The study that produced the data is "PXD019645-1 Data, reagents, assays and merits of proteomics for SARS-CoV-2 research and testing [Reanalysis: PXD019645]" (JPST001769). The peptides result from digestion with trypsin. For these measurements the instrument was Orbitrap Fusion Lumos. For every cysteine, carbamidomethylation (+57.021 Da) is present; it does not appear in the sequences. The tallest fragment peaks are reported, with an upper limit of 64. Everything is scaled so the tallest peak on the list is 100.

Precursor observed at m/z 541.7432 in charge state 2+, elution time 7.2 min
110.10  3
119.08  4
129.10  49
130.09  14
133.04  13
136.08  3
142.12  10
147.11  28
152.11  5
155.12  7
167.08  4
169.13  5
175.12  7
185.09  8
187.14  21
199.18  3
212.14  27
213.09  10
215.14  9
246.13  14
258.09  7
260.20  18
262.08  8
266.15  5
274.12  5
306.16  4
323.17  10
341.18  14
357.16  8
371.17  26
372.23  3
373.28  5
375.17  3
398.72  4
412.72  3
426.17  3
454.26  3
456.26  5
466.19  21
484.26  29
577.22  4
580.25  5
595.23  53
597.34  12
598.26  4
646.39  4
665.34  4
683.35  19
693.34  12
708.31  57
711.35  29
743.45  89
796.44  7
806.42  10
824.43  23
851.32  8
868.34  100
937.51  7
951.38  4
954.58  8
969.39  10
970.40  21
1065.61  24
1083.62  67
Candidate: LTCLECMR
Probability: 99%
Runners-up: none close
Monoisotopic mass: 1081.4719 Da; Matched intensity: 32%; Bonds covered: 7 of 7
Marked peaks: y6 (868.34), y5 (708.31), y4 (595.23), y3 (466.19), a2 (187.14), C(cam) immonium (133.04), y7 (969.39), b2 (215.14), y6-NH3 (851.32), b3-H2O (357.16), y1 (175.12), y4-H2O (577.22), y2 (306.16), y7-H2O (951.38), b3 (375.17)